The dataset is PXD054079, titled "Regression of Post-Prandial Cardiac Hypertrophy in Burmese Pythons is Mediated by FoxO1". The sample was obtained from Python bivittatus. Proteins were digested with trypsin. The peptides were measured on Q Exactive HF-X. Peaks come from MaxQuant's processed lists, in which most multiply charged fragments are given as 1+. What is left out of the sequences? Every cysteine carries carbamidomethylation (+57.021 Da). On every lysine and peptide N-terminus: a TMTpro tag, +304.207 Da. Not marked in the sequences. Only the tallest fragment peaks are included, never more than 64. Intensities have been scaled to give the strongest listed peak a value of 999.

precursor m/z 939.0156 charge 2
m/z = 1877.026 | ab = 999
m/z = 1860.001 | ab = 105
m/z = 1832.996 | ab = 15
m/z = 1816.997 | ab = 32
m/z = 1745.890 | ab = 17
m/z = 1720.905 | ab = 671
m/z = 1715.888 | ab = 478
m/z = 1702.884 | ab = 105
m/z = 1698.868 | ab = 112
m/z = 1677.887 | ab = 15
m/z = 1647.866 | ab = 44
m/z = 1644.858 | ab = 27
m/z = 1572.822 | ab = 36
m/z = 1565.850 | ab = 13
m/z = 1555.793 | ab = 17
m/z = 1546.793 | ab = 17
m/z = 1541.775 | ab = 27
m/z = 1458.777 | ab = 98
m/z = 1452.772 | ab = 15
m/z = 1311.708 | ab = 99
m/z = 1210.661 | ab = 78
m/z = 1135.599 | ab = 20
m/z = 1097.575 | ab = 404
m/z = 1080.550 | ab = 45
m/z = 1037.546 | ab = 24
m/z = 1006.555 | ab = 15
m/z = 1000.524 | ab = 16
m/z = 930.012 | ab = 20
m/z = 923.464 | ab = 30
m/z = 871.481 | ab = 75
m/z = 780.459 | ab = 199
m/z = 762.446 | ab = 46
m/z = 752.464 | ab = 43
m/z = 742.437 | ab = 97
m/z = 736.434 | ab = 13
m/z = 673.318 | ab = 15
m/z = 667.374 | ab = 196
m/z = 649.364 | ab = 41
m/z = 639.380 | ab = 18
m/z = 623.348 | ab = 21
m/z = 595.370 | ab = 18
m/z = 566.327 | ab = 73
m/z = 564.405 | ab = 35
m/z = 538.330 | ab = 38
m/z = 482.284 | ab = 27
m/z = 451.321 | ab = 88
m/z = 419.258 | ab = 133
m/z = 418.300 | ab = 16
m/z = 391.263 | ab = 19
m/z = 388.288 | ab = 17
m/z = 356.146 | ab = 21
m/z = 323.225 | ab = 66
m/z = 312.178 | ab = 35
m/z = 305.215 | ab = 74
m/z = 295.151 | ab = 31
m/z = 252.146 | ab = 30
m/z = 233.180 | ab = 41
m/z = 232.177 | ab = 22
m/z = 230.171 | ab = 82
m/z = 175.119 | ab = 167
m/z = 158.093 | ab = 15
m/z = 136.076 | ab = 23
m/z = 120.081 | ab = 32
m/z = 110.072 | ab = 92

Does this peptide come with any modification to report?
Negative.

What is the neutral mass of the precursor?
1876.017 Da. Working: subtract the proton mass 1.00728 from the m/z, then multiply by 2.

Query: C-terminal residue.
The residue is arginine (R).

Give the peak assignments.
175.119: y(1)
312.178: y(2)
482.284: y(4)
595.370: y(5)
742.437: y(6)
871.481: y(7)
1000.524: y(8)
1097.575: y(9)
1210.661: y(10)
1311.708: y(11)
1458.777: y(12)
419.258: b(1)
566.327: b(2)
667.374: b(3)
780.459: b(4)
1006.555: b(6)
1135.599: b(7)
1452.772: b(10)
1565.850: b(11)
158.093: y(1)-NH3
295.151: y(2)-NH3
1080.550: y(9)-NH3
649.364: b(3)-H2O
762.446: b(4)-H2O
391.263: a(1)
538.330: a(2)
639.380: a(3)
752.464: a(4)
930.012: precursor-H2O++
1877.026: precursor
356.146: internal-PEE
673.318: internal-PEEFLG
110.072: H immonium
120.081: F immonium
305.215: whole tag

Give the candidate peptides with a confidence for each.
NFTIPEEFLGIHR
Assignment confidence: 99%

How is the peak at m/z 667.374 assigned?
The peak at m/z 667.374 is b(3): the first 3 residues (NFT), charge 1+.

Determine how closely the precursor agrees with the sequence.
The mass error is -0.1 ppm, as the calculated m/z is 939.0157.

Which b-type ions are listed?
b1, b2, b3, b4, b6, b7, b10 and b11.

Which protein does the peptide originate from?
Chloride intracellular channel protein (CLIC1, A0A9F2WHD1), residues 165 to 177.